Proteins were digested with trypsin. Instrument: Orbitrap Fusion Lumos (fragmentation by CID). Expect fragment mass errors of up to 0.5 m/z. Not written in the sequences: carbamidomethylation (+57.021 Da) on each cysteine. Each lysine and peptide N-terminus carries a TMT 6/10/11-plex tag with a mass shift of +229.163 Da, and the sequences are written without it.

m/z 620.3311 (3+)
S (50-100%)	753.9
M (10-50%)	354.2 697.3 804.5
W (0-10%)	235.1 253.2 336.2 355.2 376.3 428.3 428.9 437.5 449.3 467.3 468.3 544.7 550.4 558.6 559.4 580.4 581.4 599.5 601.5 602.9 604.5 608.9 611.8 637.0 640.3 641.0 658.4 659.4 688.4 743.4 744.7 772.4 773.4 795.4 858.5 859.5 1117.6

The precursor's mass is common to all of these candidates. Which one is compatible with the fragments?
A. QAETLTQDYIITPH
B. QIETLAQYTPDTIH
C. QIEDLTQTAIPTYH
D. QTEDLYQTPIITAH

Choose A, QAETLTQDYIITPH. Count the b and y ions that match: 11 for A, 0 for B, 0 for C and 1 for D.

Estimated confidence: 0.99
Peak labels:
y2: 253.2
y3: 354.2
y3 M+1: 355.2
y4: 467.3
y4 M+1: 468.3
y5: 580.4
b9^2: 640.3
b10^2: 697.3
y6: 743.4
b5: 772.4
y7: 858.5